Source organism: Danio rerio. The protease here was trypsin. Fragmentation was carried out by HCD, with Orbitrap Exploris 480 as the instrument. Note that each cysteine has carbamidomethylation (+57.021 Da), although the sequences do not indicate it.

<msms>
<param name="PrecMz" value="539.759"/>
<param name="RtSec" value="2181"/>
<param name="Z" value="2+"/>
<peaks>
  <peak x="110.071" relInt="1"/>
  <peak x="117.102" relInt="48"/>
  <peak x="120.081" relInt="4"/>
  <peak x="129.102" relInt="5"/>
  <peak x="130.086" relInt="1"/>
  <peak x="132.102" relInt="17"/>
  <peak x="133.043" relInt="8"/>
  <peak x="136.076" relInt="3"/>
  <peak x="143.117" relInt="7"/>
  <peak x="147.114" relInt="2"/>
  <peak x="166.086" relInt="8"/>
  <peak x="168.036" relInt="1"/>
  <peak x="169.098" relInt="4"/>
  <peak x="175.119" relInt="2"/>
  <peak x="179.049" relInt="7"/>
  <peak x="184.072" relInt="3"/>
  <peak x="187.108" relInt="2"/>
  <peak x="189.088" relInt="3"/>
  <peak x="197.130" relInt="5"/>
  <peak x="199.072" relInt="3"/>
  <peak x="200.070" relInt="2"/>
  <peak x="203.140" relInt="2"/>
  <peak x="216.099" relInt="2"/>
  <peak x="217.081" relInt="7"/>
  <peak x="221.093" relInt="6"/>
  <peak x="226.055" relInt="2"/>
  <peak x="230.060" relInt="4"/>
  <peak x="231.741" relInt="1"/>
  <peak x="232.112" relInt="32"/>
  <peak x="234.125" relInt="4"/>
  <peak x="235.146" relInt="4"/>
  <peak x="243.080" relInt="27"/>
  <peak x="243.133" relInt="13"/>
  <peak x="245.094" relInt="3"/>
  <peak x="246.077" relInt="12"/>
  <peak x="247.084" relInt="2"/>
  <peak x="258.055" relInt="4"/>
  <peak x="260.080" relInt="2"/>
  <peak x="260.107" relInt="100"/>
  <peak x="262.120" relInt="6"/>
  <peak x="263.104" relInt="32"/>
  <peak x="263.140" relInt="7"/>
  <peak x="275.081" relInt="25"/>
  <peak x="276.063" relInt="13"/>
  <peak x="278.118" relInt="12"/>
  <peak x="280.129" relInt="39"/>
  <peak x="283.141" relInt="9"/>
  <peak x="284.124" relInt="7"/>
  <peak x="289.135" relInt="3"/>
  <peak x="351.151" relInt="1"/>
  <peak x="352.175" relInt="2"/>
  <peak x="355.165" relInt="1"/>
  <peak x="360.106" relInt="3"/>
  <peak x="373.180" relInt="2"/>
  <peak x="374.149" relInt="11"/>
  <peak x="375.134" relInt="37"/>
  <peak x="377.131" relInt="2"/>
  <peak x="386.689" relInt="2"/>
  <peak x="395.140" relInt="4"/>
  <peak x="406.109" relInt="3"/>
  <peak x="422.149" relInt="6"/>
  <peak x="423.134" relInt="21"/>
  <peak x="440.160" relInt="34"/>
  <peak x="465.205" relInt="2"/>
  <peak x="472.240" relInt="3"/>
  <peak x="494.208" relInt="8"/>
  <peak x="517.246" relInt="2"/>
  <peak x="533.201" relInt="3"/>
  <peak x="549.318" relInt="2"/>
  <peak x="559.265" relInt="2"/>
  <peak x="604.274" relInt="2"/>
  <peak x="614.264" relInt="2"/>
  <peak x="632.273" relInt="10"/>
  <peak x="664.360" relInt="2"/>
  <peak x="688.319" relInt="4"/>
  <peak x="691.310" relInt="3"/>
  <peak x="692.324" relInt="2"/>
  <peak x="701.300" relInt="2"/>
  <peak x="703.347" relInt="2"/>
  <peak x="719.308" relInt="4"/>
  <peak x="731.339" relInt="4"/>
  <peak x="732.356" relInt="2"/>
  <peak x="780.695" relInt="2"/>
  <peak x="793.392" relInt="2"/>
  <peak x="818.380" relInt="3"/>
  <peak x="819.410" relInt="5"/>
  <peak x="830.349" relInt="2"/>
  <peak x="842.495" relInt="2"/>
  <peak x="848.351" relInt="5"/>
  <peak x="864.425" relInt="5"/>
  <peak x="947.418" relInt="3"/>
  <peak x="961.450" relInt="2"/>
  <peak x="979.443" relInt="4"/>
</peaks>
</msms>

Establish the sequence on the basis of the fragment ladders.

Precursor: m/z 539.759; charge: 2+; neutral mass: 1077.503 Da.

In the y series, reading runs from the C-terminus and begins at water plus a proton (19.018):
y1 132.102: +113.084 = L/I
y? 691.310: +559.208 = a gap (residues unknown)
y? 819.410: +128.100 = K
y? 979.443: +160.033 = C(+57.02)
Beyond the last y ion, up to the whole peptide (MH+): 99.07 = V

b ladder from the N-terminus, baseline proton = 1.007:
b2 260.107: +259.100 = a mass that would fit C(+57.02) + V, or M + Q
b4 517.246: +257.139 = a mass that would fit E + K, or R + T
b5 632.273: +115.027 = D
b6 731.339: +99.066 = V
b7 818.380: +87.041 = S
b8 947.418: +129.038 = E
The last b ion falls 113.08 short of MH+ minus water, which corresponds to L/I

b 517.246 plus y 691.310 differs from the neutral mass plus two protons by 129.04 = E

The peptide assignment is VCKEDVSEL, for which the calculated mass is 1077.501 Da. The ladders do not distinguish L from I.

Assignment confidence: 99%
Marked peaks: 260.107: b2; 232.112: a2; 132.102: y1; 243.133: y2-H2O; 632.273: b5; 133.043: imm C(cam); 819.410: y7; 731.339: b6; 979.443: y8; 947.418: b8; 472.240: internal-KEDV; 691.310: y6; 818.380: b7; 533.201: internal-CKED; 517.246: b4; 604.274: a5; 465.205: b8-H2O 2+; 614.264: b5-H2O; 703.347: a6